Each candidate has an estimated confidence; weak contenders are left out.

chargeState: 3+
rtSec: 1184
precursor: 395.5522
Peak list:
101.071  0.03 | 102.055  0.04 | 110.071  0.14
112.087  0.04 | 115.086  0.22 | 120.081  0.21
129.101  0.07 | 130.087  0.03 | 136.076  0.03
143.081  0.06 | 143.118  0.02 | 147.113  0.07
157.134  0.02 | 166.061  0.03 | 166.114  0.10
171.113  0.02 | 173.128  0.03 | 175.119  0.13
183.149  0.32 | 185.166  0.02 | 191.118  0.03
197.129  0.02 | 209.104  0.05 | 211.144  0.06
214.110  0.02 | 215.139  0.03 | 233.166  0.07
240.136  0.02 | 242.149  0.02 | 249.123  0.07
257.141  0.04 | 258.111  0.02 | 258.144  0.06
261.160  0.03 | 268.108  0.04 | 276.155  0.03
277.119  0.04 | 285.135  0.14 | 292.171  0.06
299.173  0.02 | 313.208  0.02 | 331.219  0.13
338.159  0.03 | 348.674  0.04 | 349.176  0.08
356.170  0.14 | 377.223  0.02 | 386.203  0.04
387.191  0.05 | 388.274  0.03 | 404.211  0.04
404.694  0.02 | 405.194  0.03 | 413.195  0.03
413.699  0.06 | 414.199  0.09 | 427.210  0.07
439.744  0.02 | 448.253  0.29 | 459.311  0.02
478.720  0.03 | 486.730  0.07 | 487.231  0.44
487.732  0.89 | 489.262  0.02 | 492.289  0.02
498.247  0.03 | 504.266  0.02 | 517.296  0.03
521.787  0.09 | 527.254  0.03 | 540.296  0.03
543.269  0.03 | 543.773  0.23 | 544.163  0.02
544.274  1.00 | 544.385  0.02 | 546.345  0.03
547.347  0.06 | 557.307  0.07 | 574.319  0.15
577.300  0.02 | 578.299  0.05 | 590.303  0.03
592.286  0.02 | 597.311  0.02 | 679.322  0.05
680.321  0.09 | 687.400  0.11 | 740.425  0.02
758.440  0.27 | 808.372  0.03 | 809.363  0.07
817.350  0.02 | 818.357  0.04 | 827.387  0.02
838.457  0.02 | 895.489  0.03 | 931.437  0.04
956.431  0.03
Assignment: AAFHALGLQEK, 99%
Theoretical neutral mass: 1183.6350 Da
Share of listed intensity explained: 31%
Backbone bonds with an ion: 10 of 10
Source protein: ADP-L-glycero-D-manno-heptose-6-epimerase (hldD, B2UQ57)
Protein positions: 262-272
Taxon: Akkermansia muciniphila
Neutral mass: 1183.635 Da
Stretches of unproven order: none
Explained peaks:
- 448.253: y8++
- 758.440: y7
- 115.086: a2
- 120.081: F immonium
- 574.319: y5
- 356.170: internal-AFH
- 110.071: H immonium
- 687.400: y6
- 521.787: y9++
- 427.210: b4
- 557.307: y10++
- 129.101: y1-H2O
- 147.113: y1
- 143.081: b2
- 258.144: y2-H2O
- 387.191: y3-NH3
- 386.203: y3-H2O
- 102.055: E immonium
- 404.211: y3
- 276.155: y2
- 101.071: Q immonium
- 130.087: y1-NH3
- 895.489: y8
- 498.247: b5
- 517.296: y4
- 242.149: internal-ALG
- 439.744: y8-NH3++
- 214.110: b4++
- 299.173: y8+++
- 740.425: y7-H2O

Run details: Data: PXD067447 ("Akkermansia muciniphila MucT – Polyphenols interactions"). The biological source of the sample is Akkermansia muciniphila ATCC BAA-835. Conditions of this sample: strain: MucT (ATCC BAA-835); material: cells; medium: basal medium; treatment: vehicle control; time: 21 h. The protein sample was treated with trypsin for digestion. The measurements used Orbitrap Exploris 480 as the mass spectrometer and HCD for fragmentation.